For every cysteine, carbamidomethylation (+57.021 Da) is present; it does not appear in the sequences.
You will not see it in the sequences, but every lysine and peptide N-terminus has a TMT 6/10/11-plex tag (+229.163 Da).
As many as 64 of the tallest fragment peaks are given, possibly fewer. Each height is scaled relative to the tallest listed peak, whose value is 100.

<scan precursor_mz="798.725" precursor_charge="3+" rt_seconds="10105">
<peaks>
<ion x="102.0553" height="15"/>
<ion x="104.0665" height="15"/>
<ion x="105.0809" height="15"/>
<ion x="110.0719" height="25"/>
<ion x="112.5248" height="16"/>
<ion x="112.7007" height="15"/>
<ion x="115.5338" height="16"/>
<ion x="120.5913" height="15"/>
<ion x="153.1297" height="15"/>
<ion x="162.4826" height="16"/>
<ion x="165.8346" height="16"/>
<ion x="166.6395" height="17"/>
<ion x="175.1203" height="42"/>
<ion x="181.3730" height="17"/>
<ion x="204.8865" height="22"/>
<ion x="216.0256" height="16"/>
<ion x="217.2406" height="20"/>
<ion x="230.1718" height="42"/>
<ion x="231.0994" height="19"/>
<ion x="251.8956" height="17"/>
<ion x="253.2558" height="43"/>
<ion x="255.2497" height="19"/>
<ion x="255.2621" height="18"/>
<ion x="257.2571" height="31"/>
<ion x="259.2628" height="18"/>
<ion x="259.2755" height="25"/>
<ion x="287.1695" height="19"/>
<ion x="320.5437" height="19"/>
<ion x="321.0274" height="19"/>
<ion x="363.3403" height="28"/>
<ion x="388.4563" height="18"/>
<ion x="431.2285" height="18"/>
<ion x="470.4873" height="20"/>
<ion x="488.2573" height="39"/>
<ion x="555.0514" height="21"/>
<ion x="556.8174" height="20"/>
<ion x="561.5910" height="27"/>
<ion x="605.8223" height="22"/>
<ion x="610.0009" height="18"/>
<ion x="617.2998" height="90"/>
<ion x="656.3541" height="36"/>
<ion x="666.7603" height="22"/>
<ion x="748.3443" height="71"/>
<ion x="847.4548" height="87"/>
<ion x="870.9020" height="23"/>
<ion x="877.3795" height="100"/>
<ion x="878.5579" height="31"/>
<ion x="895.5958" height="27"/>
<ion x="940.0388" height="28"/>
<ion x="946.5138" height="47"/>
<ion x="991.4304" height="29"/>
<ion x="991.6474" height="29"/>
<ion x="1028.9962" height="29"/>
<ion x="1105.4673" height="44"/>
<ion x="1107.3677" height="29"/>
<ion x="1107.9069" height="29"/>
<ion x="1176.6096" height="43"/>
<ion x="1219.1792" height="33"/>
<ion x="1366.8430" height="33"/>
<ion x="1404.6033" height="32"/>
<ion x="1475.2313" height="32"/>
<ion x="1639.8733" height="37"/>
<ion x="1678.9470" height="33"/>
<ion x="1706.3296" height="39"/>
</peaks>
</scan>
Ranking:
1. EEEMENNLTEVSGMLGNLR (prob. 90%)
Mods: only the fixed ones
Explained intensity: 35%
Cleavages seen: 10 of 18
From protein: Synaptosomal-associated protein (MGAL_10B074898, A0A8B6G963)
Protein's organism: Mytilus galloprovincialis
Stretches of unproven order: E1-E2, T9-E10, S12-L18
Peaks accounted for: imm E = 102.0553, y1 = 175.1203, cleaved tag = 230.1718, b2 = 488.2573, b3 = 617.2998, b4 = 748.3443, y8 = 847.4548, b5 = 877.3795, y9 = 946.5138, b6 = 991.4304, b7 = 1105.4673, y11 = 1176.6096

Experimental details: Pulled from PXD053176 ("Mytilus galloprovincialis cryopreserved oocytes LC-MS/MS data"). Origin (species): Mytilus galloprovincialis. Sample conditions: material: oocytes; multiplexed conditions: seawater control, DMSO 1.5 M, ethylene glycol 1.5 M, each cryoprotectant with flash freezing or monitored slow freezing; fraction: 3. Digested with trypsin. The spectra were recorded on LTQ Orbitrap Elite.